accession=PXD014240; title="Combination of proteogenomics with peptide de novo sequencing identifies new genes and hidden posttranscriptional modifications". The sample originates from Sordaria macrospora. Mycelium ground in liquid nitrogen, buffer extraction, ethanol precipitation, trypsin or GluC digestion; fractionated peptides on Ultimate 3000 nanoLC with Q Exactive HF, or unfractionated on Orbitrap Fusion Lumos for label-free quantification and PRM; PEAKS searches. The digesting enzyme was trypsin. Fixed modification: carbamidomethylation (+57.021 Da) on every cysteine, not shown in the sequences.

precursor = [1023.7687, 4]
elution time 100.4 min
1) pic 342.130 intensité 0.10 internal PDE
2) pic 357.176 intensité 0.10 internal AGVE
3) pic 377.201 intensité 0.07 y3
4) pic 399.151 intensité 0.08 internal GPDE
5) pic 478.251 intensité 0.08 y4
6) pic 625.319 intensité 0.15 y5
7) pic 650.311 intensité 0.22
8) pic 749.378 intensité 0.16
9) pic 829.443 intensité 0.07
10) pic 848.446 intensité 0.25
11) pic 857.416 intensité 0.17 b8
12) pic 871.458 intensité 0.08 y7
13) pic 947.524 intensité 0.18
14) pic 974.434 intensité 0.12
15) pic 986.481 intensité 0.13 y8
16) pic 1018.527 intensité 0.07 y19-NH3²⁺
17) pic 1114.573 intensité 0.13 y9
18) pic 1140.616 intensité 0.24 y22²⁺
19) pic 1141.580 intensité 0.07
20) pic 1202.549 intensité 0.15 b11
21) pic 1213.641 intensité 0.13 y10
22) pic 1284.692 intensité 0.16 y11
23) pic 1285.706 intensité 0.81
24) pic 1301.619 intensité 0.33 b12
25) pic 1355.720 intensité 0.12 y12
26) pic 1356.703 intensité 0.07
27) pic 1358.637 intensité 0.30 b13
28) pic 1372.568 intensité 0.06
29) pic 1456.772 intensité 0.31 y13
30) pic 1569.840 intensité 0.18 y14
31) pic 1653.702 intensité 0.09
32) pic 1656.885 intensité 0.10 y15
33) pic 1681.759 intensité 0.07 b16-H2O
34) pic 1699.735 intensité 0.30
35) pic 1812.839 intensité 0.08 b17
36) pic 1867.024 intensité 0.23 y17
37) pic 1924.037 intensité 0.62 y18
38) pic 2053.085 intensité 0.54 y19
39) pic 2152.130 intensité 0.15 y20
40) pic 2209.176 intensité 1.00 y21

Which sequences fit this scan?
{"IDVGYTAHPTM[+15.9949]VGPDELAGVEGPLSITAAVKDFVFTTEK": "firm"}

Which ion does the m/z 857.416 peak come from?
For m/z 857.416, the assignment is b8: the first 8 residues (IDVGYTAH), charge 1+.

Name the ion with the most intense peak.
Peak m/z 2209.176 -> y21: the last 21 residues (GVEGPLSITAAVKDFVFTTEK), charge 1+.